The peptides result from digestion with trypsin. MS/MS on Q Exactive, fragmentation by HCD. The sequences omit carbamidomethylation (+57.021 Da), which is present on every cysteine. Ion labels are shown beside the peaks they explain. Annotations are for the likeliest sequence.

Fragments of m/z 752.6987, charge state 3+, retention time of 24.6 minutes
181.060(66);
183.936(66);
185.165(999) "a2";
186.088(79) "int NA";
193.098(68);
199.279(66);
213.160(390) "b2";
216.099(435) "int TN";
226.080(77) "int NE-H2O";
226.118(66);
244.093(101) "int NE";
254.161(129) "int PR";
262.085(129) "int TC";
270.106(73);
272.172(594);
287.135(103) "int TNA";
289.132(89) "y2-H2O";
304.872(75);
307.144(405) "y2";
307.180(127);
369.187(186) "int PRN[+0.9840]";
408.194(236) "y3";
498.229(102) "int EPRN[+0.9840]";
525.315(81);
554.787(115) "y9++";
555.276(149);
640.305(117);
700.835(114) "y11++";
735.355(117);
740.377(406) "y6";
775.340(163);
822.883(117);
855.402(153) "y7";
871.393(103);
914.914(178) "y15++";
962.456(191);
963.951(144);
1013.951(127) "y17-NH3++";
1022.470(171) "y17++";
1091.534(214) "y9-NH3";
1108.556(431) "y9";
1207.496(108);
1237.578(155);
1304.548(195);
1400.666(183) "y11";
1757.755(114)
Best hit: VITNANENYEPRN[+0.9840]GKFTCK
Certainty: 95%
Elemental formula: C96H150N28O33S
Mass error: +4.5 ppm
Explained intensity: 65%
Bond coverage: 8 of 18
Measured neutral mass: 2255.074 Da
Stretches of unproven order: V1-I2, T3-N4, A5-N8, Y9-E10, P11-R12, G14-F16, C18-K19